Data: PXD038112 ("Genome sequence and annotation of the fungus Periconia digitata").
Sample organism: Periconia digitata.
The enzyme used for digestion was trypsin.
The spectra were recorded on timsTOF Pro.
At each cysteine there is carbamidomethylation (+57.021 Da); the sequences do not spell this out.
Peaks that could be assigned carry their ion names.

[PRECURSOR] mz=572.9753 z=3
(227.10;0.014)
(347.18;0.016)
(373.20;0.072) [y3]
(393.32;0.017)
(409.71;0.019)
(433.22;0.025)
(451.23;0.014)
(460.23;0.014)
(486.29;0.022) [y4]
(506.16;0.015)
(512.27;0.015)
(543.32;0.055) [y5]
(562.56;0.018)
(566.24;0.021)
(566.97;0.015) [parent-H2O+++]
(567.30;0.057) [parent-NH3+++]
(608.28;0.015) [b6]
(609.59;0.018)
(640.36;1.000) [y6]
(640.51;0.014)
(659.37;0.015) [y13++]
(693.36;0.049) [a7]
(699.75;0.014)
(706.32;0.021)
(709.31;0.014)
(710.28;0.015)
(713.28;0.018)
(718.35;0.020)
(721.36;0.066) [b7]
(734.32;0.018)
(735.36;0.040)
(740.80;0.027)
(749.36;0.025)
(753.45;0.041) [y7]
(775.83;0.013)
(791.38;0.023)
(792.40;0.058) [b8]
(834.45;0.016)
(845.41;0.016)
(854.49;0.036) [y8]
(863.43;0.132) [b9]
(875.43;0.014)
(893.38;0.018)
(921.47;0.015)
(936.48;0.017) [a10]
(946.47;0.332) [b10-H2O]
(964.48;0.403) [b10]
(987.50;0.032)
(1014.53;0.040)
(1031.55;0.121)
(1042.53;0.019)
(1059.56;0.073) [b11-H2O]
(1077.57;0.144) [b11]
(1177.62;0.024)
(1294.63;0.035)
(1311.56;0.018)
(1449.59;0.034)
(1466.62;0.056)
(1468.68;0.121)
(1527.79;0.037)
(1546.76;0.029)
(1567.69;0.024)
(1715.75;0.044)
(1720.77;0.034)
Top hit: GNEVHALAATLPGIPEK (prob. 0.99)
Formula: C76H125N21O24
Monoisotopic mass: 1715.9206 Da
Precursor mass error: -9.6 ppm
Explained intensity: 68%
Bonds covered: 10 of 16
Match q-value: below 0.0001
From protein: Fatty acid synthase subunit beta (PDIGIT_LOCUS13349, A0A9W4UNV6)
Neutral mass: 1715.904 Da